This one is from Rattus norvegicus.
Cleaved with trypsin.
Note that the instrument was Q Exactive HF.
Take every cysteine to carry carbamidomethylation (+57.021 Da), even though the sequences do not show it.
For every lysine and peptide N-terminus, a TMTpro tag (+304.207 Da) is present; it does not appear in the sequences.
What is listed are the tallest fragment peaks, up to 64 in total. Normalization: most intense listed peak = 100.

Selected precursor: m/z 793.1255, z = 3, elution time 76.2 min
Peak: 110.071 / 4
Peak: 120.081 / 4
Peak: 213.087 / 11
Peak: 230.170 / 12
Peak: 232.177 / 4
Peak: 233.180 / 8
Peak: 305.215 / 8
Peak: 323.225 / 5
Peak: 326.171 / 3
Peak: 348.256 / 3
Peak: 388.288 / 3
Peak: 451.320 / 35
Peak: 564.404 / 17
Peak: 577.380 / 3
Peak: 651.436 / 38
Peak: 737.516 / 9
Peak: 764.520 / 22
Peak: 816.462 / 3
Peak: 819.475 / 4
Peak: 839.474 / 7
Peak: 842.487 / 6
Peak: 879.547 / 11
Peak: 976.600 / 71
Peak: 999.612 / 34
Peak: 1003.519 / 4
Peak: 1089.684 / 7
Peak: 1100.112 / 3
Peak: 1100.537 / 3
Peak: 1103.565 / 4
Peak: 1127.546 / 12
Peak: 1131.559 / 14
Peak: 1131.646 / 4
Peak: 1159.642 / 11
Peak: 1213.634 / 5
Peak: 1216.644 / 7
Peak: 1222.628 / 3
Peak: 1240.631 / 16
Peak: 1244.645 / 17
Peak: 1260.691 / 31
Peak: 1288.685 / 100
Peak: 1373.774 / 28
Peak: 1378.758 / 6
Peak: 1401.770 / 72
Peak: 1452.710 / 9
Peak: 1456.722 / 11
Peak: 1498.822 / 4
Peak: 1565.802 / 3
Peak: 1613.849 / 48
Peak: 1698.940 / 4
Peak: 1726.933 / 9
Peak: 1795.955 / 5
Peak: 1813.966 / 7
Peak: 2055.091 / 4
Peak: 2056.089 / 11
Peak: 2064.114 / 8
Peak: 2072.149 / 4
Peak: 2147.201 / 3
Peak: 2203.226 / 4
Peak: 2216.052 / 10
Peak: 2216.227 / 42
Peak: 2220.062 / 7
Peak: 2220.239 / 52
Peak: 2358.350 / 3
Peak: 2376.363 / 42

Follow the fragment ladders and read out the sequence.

Precursor record: m/z 793.1255 | charge 3+ | neutral mass 2376.355 Da.

y ions read from the C-terminal end; the starting point is water plus a proton (19.018):
y1 451.320: +432.302 = K(+304.21)
y2 564.404: +113.084 = L/I
y3 651.436: +87.032 = S
y4 764.520: +113.084 = L/I
y5 879.547: +115.027 = D
y6 976.600: +97.053 = P
y7 1089.684: +113.084 = L/I
y9 1378.758: +289.074 = possibly C(+57.02) + E (order not shown)
Mass difference, last y ion to MH+: 998.60 = a gap, left open

b series, read from the N-terminus, beginning at a proton (1.007):
b1 737.516: +736.509 = K(+304.21) with the terminal +304.21
b3 999.612: +262.096 = possibly D + F, or M + M (order not shown)
b4 1159.642: +160.030 = C(+57.02)
b5 1288.685: +129.043 = E
b6 1401.770: +113.085 = L/I
b7 1498.822: +97.052 = P
b8 1613.849: +115.027 = D
b9 1726.933: +113.084 = L/I
b10 1813.966: +87.033 = S
Whole peptide (MH+, less water) minus the last b ion: 545.39 = possibly K(+304.21) + L/I (order not shown)

So far the sequence reads K[gap 262.096]CELPDLSLK, with masses in place of the unread parts. L is written for L/I.

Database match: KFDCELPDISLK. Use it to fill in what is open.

Gap 262.096 -> FD (262.095)
Calculated mass 2376.354 Da; observed 2376.355 Da.

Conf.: 99%
Explained peaks:
m/z 120.081: imm. F
m/z 213.087: int PD
m/z 305.215: tag ion
m/z 326.171: int LPD
m/z 451.320: y1
m/z 564.404: y2
m/z 651.436: y3
m/z 737.516: b1
m/z 764.520: y4
m/z 879.547: y5
m/z 976.600: y6
m/z 999.612: b3
m/z 1089.684: y7
m/z 1131.646: a4
m/z 1159.642: b4
m/z 1260.691: a5
m/z 1288.685: b5
m/z 1373.774: a6
m/z 1378.758: y9
m/z 1401.770: b6
m/z 1498.822: b7
m/z 1613.849: b8
m/z 1698.940: a9
m/z 1726.933: b9
m/z 1795.955: b10-H2O
m/z 1813.966: b10